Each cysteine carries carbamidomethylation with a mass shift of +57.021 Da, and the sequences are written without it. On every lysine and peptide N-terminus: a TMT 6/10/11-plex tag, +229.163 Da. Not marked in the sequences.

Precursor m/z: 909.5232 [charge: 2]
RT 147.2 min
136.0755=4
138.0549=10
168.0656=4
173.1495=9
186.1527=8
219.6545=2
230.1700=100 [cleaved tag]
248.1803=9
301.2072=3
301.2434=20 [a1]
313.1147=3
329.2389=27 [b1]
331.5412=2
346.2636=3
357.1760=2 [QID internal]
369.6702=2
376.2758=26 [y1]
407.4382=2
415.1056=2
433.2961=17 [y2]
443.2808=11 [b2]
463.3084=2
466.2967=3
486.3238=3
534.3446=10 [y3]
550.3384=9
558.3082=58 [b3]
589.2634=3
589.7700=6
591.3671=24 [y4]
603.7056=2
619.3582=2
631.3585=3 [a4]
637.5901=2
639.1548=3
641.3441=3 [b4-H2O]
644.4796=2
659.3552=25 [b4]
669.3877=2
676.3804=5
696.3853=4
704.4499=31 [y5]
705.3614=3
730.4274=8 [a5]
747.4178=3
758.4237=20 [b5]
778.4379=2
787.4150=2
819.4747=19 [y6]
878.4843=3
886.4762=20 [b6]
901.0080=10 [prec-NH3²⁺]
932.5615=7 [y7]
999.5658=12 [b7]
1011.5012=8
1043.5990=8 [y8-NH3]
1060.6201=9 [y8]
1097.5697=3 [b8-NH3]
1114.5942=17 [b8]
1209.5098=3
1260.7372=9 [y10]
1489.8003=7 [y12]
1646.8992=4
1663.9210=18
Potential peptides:
1) VNDTVQIDLGTGK (prob. 99%)
Modified residues: only the fixed ones
Calculated mass: 1817.0300 Da
Precursor mass error: +1.0 ppm
Bonds covered: 12 of 12
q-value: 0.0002
Neutral mass: 1817.032 Da

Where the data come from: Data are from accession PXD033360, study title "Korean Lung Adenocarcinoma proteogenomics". Taxon: Homo sapiens. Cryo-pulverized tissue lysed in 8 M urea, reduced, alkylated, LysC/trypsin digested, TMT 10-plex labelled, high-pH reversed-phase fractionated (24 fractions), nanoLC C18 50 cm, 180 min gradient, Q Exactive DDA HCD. Conditions of this sample: material: lung tissue; clinical group: never-smoker lung adenocarcinoma without EGFR or ALK alteration; extract: tryptic peptides, high-pH reversed-phase fraction, global proteome; fraction: 17. Proteins were digested with trypsin. Fragmentation by HCD; spectra measured on Q Exactive.